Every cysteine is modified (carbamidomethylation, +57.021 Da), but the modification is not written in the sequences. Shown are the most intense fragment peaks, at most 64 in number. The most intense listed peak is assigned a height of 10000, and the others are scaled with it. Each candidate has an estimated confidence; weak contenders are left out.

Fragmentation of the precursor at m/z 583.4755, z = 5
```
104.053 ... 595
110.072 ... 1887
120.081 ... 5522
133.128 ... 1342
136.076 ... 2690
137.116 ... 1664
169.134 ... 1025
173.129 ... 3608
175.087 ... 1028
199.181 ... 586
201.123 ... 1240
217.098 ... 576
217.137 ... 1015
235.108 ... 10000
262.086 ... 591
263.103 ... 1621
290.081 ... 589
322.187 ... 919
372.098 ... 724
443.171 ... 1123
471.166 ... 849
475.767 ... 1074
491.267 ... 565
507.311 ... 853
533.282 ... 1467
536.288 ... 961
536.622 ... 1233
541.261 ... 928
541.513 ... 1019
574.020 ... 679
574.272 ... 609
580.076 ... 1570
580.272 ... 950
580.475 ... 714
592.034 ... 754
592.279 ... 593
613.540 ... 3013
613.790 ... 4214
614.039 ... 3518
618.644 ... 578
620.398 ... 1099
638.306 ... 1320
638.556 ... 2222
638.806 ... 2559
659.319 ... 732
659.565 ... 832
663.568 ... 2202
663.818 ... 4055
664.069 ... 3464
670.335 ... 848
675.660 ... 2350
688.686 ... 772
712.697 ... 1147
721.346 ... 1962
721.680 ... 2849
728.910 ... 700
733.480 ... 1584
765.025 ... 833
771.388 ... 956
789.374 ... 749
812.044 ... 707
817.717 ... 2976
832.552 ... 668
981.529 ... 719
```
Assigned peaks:
y2 +FR 322.187
y7++ 475.767
y8++ +D 533.282
y12+++ 536.288
y16+++ 675.660
y17+++ +H 721.346
y18+++ +M 765.025
y20+++ +SA 817.717
b2 +DF 263.103
a2 235.108
imm(M) 104.053
imm(H) 110.072
imm(F) 120.081
y12+++ isotope 536.622
y17+++ isotope 721.680
Proposed peptides: {"DFTVSAMHGDMDQKERDVIMREFR": "90%"}
Modifications: none | Molecular formula: C122H193N37O40S3 | Calculated monoisotopic mass: 2912.3368 Da | Error: +1.5 ppm | Explained intensity: 35% | Backbone bonds with an ion: 9 of 23 | Species: Homo sapiens | Precursor neutral mass: 2912.341 Da

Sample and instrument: The origin of the sample is Homo sapiens. Sample conditions: extract: whole proteome; method: triplex SILAC (light/medium/heavy), basic reversed-phase fractionation, Q Exactive; silac mix: light DMSO, medium lenalidomide 1 uM, heavy lenalidomide 10 uM; fraction: 05. The enzyme used for digestion was trypsin. The fragmentation method was HCD.